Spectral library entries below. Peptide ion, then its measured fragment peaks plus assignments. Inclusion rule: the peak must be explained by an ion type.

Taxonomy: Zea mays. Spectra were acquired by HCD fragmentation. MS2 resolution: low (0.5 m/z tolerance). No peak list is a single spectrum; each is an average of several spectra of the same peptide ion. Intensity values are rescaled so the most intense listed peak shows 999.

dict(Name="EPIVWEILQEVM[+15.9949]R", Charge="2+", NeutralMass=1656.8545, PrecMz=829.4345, ms2=[(175.04,307,"y_1"),(199.06,414,"a_2"),(209.03,349,"b_2-18"),(421.14,784,"y_3"),(439.15,390,"b_4"),(550.23,342,"y_4"),(678.24,334,"y_5"),(736.23,354,"b_6-18"),(791.37,517,"y_6"),(792.41,278,"y_6 M+1"),(904.39,668,"y_7"),(1033.44,633,"y_8"),(1219.45,999,"y_9"),(1220.52,465,"y_9 M+1")])
Estimated confidence: near certain